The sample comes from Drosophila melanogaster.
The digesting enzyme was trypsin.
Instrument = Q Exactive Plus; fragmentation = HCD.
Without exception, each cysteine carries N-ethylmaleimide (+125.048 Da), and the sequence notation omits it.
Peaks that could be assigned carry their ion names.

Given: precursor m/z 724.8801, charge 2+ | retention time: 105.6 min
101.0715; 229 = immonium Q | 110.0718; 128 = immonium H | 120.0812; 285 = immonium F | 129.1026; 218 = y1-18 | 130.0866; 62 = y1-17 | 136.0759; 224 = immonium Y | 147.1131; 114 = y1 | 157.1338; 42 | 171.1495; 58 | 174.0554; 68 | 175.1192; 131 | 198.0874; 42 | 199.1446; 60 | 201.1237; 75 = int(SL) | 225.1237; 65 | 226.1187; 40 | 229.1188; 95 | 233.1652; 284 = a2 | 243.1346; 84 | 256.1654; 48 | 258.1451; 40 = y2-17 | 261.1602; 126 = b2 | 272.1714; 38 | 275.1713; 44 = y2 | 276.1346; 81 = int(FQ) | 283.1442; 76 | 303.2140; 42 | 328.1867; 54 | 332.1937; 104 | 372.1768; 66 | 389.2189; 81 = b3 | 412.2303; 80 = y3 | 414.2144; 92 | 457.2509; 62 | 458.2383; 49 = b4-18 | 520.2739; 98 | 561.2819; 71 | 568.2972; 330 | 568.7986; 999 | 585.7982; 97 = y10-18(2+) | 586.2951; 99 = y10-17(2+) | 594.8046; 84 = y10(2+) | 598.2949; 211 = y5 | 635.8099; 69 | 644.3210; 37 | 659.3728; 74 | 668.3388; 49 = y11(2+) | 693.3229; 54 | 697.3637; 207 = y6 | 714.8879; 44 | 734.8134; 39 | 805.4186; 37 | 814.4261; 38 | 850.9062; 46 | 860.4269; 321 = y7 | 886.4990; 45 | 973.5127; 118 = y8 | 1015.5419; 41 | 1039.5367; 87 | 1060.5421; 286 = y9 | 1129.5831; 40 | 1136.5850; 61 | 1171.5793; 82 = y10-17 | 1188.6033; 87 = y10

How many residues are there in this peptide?
It contains 12 residues.

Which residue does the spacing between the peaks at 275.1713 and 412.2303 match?
Peak-to-peak difference 137.0590; matches histidine (H), residue mass 137.0589.

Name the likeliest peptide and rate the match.
LFQSLYVGEHQK (99%)

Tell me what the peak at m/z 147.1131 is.
The identity of the m/z 147.1131 peak is y1: the last residue (K), charge 1+.

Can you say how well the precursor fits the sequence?
Error in ppm: -0.2 (calculated m/z 724.8803).